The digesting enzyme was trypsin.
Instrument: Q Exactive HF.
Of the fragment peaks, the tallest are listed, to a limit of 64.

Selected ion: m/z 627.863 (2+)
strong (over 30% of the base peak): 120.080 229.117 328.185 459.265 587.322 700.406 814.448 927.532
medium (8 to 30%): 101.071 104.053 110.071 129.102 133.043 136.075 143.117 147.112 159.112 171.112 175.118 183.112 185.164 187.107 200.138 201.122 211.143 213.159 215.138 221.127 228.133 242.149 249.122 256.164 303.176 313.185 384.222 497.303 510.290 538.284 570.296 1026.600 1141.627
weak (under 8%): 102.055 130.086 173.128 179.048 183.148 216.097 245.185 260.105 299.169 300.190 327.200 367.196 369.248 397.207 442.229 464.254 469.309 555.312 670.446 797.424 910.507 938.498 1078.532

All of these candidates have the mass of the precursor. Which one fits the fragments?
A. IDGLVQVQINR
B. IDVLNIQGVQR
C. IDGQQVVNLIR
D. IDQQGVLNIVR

B (IDVLNIQGVQR).

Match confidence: high, 99%
Fragment annotation: 175.118 y1, 303.176 y2, 459.265 y4, 587.322 y5, 700.406 y6, 814.448 y7, 927.532 y8, 1026.600 y9, 1141.627 y10, 229.117 b2, 328.185 b3, 555.312 b5, 570.296 y5-NH3, 797.424 y7-NH3, 910.507 y8-NH3, 538.284 b5-NH3, 201.122 a2, 300.190 a3, 185.164 internal VL-CO, 200.138 internal LN-CO, 213.159 internal VL, 228.133 internal LN, 242.149 internal IQ, 299.169 internal IQG, 327.200 internal VLN, 442.229 internal DVLN, 101.071 imm. Q